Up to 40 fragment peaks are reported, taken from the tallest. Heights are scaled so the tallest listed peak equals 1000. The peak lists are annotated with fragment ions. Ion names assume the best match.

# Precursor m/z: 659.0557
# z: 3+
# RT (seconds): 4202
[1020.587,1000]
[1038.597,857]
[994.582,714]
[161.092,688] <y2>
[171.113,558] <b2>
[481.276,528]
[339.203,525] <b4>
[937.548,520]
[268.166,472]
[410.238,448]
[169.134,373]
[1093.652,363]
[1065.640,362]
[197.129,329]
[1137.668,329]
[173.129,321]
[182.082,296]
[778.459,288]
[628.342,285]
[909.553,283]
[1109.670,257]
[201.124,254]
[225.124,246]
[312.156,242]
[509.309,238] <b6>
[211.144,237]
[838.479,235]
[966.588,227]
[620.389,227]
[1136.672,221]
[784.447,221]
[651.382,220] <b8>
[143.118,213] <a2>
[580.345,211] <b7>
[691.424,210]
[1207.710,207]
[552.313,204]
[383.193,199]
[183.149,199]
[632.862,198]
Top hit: VAAPVAAAAPVFAARAAPIVAA
Confidence: 90%
Next best: -
Theoretical neutral mass: 1974.1415 Da | Explained intensity: 19% | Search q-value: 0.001 | From protein: Larval cuticle protein A2B (HERILL_LOCUS6310, A0A7R8YT67) | Residues: 92-113

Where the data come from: Sample: Hermetia illucens. Whole larvae collected 24 h after injection were ground in liquid nitrogen and lysed in 8 M urea with protease inhibitor, sonicated and centrifuged; peptides were collected by ultrafiltration and analysed by EASY-nLC 1200 nanoLC-MS/MS on a Q Exactive HF-X. No digest: the peptides were measured without adding a protease. MS/MS on Q Exactive HF-X, fragmentation by HCD.